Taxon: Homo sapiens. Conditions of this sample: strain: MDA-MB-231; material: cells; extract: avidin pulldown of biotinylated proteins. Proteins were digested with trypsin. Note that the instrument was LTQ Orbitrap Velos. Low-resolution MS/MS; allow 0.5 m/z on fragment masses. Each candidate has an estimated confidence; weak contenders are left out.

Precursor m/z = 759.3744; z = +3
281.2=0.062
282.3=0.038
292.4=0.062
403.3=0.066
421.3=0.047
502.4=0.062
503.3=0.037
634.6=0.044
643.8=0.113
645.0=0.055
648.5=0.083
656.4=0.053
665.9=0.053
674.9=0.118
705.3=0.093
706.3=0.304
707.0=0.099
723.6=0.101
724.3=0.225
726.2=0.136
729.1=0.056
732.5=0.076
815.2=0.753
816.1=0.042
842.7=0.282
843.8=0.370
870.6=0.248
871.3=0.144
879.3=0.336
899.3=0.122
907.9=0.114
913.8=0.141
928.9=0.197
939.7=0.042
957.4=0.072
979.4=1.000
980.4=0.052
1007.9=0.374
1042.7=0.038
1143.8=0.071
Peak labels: 403.3 (b3-H2O), 421.3 (b3), 502.4 (b4-H2O), 634.6 (y11^2), 648.5 (b5), 656.4 (b11^2), 705.3 (y6-NH3), 815.2 (y14^2), 842.7 (b14^2), 879.3 (y15^2), 899.3 (b15^2), 928.9 (y16^2), 979.4 (y17^2)
Candidate: (cam)-YVTVQPYTSQSKDEIGFEK (35%); alternatively anything else (65%)